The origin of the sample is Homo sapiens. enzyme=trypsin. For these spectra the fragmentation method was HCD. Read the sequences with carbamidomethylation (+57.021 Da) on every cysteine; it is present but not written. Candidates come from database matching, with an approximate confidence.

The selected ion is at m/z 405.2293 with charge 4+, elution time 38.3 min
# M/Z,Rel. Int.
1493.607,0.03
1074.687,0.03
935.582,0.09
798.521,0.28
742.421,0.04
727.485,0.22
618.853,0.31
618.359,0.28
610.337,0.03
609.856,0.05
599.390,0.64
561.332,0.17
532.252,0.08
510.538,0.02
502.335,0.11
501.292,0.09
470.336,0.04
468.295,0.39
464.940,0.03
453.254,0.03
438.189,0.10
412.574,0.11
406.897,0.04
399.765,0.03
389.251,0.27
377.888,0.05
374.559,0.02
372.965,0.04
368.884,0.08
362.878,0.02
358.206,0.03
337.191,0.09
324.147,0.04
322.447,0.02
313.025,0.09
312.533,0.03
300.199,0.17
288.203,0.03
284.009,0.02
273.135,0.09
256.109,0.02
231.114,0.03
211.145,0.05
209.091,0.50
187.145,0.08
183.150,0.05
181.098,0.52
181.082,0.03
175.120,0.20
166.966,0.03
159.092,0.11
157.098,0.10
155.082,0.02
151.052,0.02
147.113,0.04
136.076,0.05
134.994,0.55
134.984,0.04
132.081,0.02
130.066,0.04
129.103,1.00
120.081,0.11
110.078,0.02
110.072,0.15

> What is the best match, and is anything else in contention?
- EPGVNWHAKPLTLR	confident, 99%

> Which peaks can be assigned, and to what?
- y1, 175.120
- y2, 288.203
- y3, 389.251
- y4, 502.335
- y5, 599.390
- y5(2+), 300.199
- y6, 727.485
- y7, 798.521
- y7(2+), 399.765
- y8, 935.582
- y8(2+), 468.295
- y8(3+), 312.533
- y9(2+), 561.332
- y9(3+), 374.559
- y10(2+), 618.359
- y10(3+), 412.574
- y13(4+), 372.965
- b2-H2O, 209.091
- int. GV-CO, 129.103
- int. PG, 155.082
- int. GV, 157.098
- int. PL-CO, 183.150
- int. PL, 211.145
- int. WH, 324.147
- int. NWH, 438.189
- immonium H, 110.072
- immonium W, 159.092